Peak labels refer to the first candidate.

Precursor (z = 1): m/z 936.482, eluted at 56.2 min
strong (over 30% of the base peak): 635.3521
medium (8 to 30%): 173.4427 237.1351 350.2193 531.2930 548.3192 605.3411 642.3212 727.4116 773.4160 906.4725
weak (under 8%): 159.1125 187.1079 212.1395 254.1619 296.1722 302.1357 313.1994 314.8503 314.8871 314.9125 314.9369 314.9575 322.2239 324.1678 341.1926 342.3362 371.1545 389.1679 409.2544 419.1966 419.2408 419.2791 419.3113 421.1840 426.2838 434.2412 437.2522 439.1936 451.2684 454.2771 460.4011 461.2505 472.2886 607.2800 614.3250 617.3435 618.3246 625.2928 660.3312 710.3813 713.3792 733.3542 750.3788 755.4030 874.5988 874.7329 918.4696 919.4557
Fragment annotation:
451.2684: y3
548.3192: y4
635.3521: y5
750.3788: y6
187.1079: b2
302.1357: b3
389.1679: b4
642.3212: b6
755.4030: b7
531.2930: y4-NH3
617.3435: y5-H2O
618.3246: y5-NH3
733.3542: y6-NH3
371.1545: b4-H2O
625.2928: b6-NH3
159.1125: a2
614.3250: a6
727.4116: a7
918.4696: p-H2O
919.4557: p-NH3
254.1619: internal PR
341.1926: internal SPR
454.2771: internal SPRI
ID: SVDSPRIY
Estimated probability: 0.99
PTMs: none; Calculated mass: 935.4712 Da; Bonds covered: 6 of 7; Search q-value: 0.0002; Protein: Inner nuclear membrane protein Man1 (LEMD3, Q9Y2U8); Stretches of unproven order: S1-V2

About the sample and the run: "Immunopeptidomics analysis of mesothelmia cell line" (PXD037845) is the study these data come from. Sample: Homo sapiens. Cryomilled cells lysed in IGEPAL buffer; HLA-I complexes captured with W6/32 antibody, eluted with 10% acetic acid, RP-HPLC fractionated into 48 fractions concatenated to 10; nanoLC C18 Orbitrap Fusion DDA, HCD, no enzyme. The samples were not digested with a protease. Instrument = Orbitrap Fusion.